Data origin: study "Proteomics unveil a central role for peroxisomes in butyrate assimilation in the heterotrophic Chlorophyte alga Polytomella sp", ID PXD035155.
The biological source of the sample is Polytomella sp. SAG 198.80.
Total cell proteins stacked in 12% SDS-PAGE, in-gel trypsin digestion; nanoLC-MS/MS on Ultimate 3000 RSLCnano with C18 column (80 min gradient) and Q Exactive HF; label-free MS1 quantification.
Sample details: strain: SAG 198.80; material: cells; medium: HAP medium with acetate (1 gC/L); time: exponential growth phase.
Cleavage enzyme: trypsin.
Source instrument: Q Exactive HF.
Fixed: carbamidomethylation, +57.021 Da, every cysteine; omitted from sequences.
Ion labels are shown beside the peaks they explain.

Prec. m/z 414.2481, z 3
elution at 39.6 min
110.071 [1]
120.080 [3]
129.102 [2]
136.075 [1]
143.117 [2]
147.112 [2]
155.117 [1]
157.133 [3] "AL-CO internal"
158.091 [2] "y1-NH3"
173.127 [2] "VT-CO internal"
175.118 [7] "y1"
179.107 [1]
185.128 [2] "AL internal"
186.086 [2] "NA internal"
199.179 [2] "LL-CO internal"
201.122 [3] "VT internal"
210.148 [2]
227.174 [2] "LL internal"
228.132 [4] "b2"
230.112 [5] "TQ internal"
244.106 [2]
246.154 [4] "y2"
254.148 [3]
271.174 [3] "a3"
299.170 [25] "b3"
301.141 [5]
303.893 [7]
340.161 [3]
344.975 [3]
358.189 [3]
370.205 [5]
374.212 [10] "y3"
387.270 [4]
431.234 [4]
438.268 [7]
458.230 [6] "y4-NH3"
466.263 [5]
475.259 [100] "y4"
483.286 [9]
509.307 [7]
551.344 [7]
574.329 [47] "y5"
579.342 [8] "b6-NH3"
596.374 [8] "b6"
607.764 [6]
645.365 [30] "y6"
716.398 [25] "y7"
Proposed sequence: LNALLAAVTQAR
Reliability: 99%
Modified residues: none
Molecular formula: C54H97N17O16
Theoretical neutral mass: 1239.7299 Da
Precursor mass error: -6.0 ppm
Explained intensity: 76%
Bonds covered: 9 of 11
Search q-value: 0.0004
From protein: Uncharacterized protein (PPAR00522_LOCUS17258, A0A7S0VE84)
Order taken from the database: L1-N2